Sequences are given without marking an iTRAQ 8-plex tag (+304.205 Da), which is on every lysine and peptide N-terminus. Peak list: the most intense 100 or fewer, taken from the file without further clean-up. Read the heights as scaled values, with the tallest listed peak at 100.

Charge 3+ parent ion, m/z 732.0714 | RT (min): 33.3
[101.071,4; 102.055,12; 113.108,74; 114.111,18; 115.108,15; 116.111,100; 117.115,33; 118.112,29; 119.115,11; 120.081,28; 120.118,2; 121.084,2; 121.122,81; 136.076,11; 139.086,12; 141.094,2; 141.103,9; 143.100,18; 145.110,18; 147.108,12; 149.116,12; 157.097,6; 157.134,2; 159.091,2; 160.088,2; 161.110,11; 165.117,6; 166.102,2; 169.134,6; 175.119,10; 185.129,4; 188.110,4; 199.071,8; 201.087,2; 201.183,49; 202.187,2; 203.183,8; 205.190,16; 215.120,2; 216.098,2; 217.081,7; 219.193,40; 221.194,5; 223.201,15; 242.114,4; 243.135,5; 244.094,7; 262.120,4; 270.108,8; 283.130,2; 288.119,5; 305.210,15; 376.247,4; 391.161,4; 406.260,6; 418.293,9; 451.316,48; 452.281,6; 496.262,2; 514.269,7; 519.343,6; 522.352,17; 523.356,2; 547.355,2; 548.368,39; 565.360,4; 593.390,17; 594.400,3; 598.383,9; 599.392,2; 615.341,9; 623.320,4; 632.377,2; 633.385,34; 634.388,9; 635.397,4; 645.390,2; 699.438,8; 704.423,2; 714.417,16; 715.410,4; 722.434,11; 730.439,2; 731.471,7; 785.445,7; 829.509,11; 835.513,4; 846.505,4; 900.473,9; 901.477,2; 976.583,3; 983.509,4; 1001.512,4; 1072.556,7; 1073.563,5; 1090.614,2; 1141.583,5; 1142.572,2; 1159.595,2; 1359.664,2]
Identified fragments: 451.316 = y1, 522.352 = y2, 593.390 = y3, 722.434 = y4, 835.513 = y5, 452.281 = b1, 615.341 = b2, 714.417 = b3, 785.445 = b4, 900.473 = b5, 1001.512 = b6, 1072.556 = b7, 1159.595 = b8, 1359.664 = b10, 704.423 = y4-H2O, 983.509 = b6-H2O, 1141.583 = b8-H2O, 270.108 = int(ADT-H2O), 288.119 = int(ADT), 102.055 = immonium E, 136.076 = immonium Y, 305.210 = cleaved tag, 113.108 = reporter, 114.111 = reporter, 115.108 = reporter, 116.111 = reporter, 117.115 = reporter, 118.112 = reporter, 119.115 = reporter, 120.118 = reporter, 121.122 = reporter, 523.356 = y2 13C, 901.477 = b5 13C, 1073.563 = b7 13C
Possible peptides:
1. FYVADTASEALEAAK (fairly confident)
Mods: only the fixed ones
Theoretical neutral mass: 2193.1779 Da
Explained intensity: 52%
Backbone bonds with an ion: 13 of 14
From protein: Succinate-CoA ligase GDP-forming subunit beta (A0A3Q1GC08)
Protein positions: 46-60
Protein's organism: Acanthochromis polyacanthus
Neutral mass: 2193.192 Da
Likely co-fragmented peptide: TLNPVFNEQFTFK (3+, m/z 731.74): 519.343 = b2, 598.383 = y2, 633.385 = b3, 730.439 = b4, 829.509 = b5, 1090.614 = b7

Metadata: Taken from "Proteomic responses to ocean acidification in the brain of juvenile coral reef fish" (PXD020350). Biological source: Acanthochromis polyacanthus. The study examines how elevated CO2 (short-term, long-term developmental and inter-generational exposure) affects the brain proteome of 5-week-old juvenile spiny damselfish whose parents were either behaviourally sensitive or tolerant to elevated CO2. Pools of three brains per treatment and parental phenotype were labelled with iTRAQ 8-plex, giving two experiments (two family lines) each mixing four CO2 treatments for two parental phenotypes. The sample: material: whole brain; time: juvenile, 5 weeks old; extract: protein, tryptic peptides, SCX fractionated; mixed channels: control and elevated CO2 (short-term, long-term, inter-generational) for sensitive and tolerant parental phenotypes. The digesting enzyme was trypsin. Tandem mass spectra were obtained on Q Exactive HF.